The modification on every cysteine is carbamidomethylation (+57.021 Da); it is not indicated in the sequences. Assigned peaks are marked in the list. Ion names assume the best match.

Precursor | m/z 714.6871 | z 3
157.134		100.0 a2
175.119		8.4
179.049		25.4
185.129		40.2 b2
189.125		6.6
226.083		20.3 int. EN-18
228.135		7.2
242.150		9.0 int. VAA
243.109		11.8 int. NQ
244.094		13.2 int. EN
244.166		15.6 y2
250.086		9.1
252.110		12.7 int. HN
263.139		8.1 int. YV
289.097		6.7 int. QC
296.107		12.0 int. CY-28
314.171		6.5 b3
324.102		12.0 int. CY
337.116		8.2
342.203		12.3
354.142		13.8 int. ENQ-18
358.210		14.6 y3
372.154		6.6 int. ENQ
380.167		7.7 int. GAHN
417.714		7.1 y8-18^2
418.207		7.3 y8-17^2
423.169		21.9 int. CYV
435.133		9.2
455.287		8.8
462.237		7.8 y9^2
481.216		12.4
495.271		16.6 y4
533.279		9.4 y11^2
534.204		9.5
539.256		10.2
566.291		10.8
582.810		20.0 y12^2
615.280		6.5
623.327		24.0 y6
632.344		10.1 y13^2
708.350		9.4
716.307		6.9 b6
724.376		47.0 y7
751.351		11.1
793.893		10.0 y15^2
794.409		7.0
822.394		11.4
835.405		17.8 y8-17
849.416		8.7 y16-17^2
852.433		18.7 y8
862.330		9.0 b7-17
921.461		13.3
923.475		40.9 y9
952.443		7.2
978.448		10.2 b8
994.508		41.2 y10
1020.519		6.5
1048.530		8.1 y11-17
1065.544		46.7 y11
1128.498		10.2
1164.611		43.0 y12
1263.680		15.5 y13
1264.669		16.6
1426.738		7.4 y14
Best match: AIENQCYVVAAAQTGAHNPK
Match confidence: 0.99
Could also be: -
Error: +3.3 ppm | Matched intensity: 76% | Bond coverage: 15 of 19 | Precursor neutral mass: 2141.039 Da

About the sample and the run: Apparently 1 µg total protein injected on a Q Exactive with a 12 cm column at room temperature; acetic acid may have been used in extraction. The digestion used trypsin. Fragmentation was done with HCD.